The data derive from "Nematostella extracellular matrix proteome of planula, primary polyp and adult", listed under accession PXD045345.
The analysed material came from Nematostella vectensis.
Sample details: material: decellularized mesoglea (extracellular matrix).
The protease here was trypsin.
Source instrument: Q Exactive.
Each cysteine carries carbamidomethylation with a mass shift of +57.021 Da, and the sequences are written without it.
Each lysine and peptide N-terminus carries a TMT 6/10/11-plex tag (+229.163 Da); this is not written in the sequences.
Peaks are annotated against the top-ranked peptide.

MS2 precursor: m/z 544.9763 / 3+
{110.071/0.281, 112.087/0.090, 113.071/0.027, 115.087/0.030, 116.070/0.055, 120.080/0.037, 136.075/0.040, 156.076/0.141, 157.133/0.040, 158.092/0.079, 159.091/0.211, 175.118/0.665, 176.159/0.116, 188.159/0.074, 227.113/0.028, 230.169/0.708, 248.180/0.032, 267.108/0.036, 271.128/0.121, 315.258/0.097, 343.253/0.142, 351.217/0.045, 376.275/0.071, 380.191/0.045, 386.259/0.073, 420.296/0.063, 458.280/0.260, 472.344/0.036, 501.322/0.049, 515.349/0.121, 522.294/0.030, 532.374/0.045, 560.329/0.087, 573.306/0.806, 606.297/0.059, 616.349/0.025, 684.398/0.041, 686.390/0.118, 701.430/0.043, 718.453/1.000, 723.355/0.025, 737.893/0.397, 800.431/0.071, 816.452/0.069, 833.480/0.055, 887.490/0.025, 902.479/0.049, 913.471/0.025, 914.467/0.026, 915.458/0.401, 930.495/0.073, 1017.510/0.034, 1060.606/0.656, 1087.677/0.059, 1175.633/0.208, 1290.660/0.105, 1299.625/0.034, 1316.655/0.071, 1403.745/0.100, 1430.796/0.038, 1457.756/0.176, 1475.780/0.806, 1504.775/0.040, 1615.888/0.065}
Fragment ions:
Imm-R-NH3	112.087
y1-NH3	158.092
Imm-W	159.091
y1	175.118
tag ion	230.169
a1	315.258
b1	343.253
y3-NH3^2+	351.217
b2	458.280
y2-NH3	515.349
y6-NH3^2+	522.294
y2	532.374
b3	573.306
b4	686.390
y3-NH3	701.430
y3	718.453
b5	800.431
y4-NH3	816.452
y4	833.480
b6	915.458
y5-NH3	930.495
y6	1060.606
y7	1175.633
y8	1290.660
Peptide candidates:
1) IDDINDWKR [99%]
PTMs: only the fixed ones
Bonds covered: 8 of 8
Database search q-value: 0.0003
Source protein: Tektin (NEMVEDRAFT_v1g116976, A7SG13)
Position in protein: 68-76
Protein's organism: Nematostella vectensis